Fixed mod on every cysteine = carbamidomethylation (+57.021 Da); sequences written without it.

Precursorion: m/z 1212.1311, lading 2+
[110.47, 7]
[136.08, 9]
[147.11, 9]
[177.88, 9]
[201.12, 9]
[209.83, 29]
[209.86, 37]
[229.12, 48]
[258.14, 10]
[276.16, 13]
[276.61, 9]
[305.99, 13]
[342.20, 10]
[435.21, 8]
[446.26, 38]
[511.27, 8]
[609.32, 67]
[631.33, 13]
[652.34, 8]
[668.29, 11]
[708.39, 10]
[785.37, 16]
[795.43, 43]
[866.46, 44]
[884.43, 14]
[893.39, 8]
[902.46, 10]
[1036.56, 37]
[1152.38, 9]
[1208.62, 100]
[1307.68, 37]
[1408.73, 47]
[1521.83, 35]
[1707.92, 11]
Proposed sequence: VELTDTGSVLTVGDGIASVYGLEK (confidence 0.99)
PTMs: none; Monoisotopic mass: 2422.2479 Da; Precursor error: -0.1 ppm; Cleavages seen: 15 of 23; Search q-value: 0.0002; Source protein: ATP synthase subunit alpha (atpA, Q180W8); Observed mass: 2422.248 Da
What each peak is:
[110.47, 7] = none
[136.08, 9] = imm(Y)
[147.11, 9] = y(1)
[177.88, 9] = none
[201.12, 9] = a(2)
[209.83, 29] = none
[209.86, 37] = none
[229.12, 48] = b(2)
[258.14, 10] = y(2)-H2O
[276.16, 13] = y(2)
[276.61, 9] = none
[305.99, 13] = none
[342.20, 10] = b(3)
[435.21, 8] = none
[446.26, 38] = y(4)
[511.27, 8] = none
[609.32, 67] = y(5)
[631.33, 13] = none
[652.34, 8] = none
[668.29, 11] = none
[708.39, 10] = y(6)
[785.37, 16] = b(8)-H2O
[795.43, 43] = y(7)
[866.46, 44] = y(8)
[884.43, 14] = b(9)-H2O
[893.39, 8] = none
[902.46, 10] = b(9)
[1036.56, 37] = y(10)
[1152.38, 9] = none
[1208.62, 100] = y(12)
[1307.68, 37] = y(13)
[1408.73, 47] = y(14)
[1521.83, 35] = y(15)
[1707.92, 11] = y(17)

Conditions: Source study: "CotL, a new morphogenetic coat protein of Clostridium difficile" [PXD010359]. Sample: Clostridioides difficile 630. The sample was digested using trypsin. MS/MS on Q Exactive HF, fragmentation by HCD.